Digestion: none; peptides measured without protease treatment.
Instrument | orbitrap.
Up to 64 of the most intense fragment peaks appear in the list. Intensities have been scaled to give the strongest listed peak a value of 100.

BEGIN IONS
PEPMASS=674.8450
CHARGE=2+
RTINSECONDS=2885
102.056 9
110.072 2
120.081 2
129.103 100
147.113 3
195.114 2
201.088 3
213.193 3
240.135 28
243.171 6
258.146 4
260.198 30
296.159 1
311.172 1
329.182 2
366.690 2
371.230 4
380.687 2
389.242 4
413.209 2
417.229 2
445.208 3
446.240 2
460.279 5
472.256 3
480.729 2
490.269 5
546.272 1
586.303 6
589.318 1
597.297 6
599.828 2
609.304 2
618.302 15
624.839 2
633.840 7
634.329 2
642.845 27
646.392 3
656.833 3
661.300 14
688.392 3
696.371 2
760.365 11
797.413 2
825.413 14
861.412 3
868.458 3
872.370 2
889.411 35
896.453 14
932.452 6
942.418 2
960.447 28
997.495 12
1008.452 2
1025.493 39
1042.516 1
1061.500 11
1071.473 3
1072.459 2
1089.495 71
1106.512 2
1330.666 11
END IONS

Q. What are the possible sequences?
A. RLM[+15.9949]EDVEAEKL
Conf.: near certain, 99%

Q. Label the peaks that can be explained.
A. b9 (1089.495) | b9-64 (1025.493) | b7 (889.411) | y2 (260.198) | b8 (960.447) | internal EK-18 (240.135) | prec-64^2 (642.845) | b5 (661.300) | b8-64 (896.453) | b7-64 (825.413) | b6 (760.365) | y9-18 (1061.500) | Imm-E (102.056) | y8 (932.452) | y2-17 (243.171) | b5-64 (597.297) | y4 (460.279) | y3 (389.242) | internal EK (258.146) | y3-18 (371.230) | b7^2 (445.208) | y6 (688.392) | b9-18 (1071.473) | a7 (861.412) | internal EA (201.088) | b6-64 (696.371) | b9-17 (1072.459) | b6^2 (380.687) | b8^2 (480.729) | b10^2 (609.304) | b3 (417.229) | b7-17 (872.370) | internal AEK (329.182) | b4 (546.272) | internal AEK-18 (311.172) | y5 (589.318)

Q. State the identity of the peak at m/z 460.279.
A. At m/z 460.279 the ion is y4, which denotes the last 4 residues (AEKL), charge 1+.

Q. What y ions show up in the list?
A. y2, y3, y4, y5, y6 and y8.